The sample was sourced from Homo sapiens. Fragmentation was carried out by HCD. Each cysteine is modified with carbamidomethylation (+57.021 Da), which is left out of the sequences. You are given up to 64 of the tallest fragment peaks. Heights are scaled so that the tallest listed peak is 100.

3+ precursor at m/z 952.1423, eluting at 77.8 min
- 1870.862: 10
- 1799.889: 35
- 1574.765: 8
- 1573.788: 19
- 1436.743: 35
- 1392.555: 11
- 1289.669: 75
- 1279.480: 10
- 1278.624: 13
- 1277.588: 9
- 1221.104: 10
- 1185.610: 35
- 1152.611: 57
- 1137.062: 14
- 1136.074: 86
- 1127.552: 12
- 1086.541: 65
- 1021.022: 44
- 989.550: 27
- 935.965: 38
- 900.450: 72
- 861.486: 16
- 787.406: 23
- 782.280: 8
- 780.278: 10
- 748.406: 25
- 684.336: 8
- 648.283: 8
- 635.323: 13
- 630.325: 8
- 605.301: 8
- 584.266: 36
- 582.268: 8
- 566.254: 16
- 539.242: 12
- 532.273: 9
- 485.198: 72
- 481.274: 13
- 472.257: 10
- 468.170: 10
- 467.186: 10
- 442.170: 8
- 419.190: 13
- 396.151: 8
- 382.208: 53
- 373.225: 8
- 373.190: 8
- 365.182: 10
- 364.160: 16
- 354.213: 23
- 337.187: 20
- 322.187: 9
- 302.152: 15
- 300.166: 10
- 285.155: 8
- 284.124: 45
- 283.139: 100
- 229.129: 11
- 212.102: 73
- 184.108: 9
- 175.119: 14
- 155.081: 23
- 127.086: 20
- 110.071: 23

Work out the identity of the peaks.
110.071,H immonium
175.119,y1
184.108,internal PN-CO
212.102,internal PN
283.139,internal PNA
285.155,internal NAV
302.152,internal MGL
322.187,y2
364.160,internal PEH
373.190,internal MGLA
382.208,internal PNAV
396.151,b4-H2O
467.186,b5-H2O
468.170,b5-NH3
481.274,internal PNAVV
485.198,b5
566.254,b6-H2O
584.266,b6
635.323,y5
648.283,internal PEHFH
748.406,y6
787.406,y12^2
861.486,y7
900.450,y14^2
935.965,y15^2
989.550,y8
1021.022,y17^2
1086.541,y18^2
1127.552,y19-NH3^2
1136.074,y19^2
1152.611,y9
1185.610,y20^2
1289.669,y10
1436.743,y11
1573.788,y12
1799.889,y14

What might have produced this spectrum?
SDPNAVVMGLAPEHFHYQILNQAFR - secure

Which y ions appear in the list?
y1, y2, y5, y6, y7, y8, y9, y10, y11, y12, y14, y15, y17, y18, y19 and y20.

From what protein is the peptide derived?
Haloacid dehalogenase-like hydrolase domain-containing protein 2 (HDHD2, Q9H0R4), residues 108 to 132.

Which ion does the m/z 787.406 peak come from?
The annotation at m/z 787.406 is y12^2, which stands for the last 12 residues (HFHYQILNQAFR), charge 2+.